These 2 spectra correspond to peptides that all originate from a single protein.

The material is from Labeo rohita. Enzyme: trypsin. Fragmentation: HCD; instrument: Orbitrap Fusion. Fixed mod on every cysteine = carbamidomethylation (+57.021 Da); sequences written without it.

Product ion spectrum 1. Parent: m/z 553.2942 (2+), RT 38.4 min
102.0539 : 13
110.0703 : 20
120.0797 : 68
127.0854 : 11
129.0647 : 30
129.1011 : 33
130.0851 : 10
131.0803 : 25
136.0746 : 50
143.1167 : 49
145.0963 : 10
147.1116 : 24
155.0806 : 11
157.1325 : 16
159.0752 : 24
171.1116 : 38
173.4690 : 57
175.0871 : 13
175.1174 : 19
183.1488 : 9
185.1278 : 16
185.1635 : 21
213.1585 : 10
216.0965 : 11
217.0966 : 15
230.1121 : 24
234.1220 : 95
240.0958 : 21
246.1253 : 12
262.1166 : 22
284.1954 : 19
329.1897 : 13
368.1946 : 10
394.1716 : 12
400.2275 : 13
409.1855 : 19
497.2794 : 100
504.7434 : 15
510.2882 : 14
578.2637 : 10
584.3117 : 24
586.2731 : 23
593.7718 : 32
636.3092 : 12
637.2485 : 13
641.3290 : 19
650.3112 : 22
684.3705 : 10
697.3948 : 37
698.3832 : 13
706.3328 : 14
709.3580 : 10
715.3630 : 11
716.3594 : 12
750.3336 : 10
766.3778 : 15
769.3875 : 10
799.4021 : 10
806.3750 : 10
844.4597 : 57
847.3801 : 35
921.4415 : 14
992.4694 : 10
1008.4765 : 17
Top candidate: NFFLTHAQK
Reliability: high
Fragment matches:
a2 234.12
imm(F) 120.08
y7 844.46
y6 697.39
y1-H2O 129.10
y5 584.31
y1 147.11
b2 262.12
imm(H) 110.07
b3 409.19
y1-NH3 130.09

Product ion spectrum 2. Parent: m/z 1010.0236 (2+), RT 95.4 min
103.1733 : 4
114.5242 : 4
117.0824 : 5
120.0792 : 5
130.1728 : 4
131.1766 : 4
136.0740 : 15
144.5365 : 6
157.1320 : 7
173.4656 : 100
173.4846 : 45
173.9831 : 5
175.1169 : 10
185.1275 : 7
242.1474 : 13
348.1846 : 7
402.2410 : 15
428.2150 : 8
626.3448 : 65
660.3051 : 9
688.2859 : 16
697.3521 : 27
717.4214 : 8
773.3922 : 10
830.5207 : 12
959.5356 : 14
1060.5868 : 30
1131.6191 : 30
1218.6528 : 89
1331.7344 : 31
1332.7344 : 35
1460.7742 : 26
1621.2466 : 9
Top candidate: LAGADMEISATELTTILNR
Reliability: high
Fragment matches:
y11 1218.65
y12 iso1 1332.73
y12 1331.73
y10 1131.62
y9 1060.59
y13 1460.77
b7 688.29
y3 402.24
y8 959.54
b3 242.15
y1 175.12
y6 717.42
b5 428.22
a2 157.13
b2 185.13

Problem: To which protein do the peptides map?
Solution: Calpain-2 catalytic subunit-like protein (ROHU_023425, A0A498N161).

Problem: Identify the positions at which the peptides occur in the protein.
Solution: NFFLTHAQK (415-423), LAGADMEISATELTTILNR (505-523).

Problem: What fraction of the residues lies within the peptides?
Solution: covered=28; length=580 residues; coverage=5%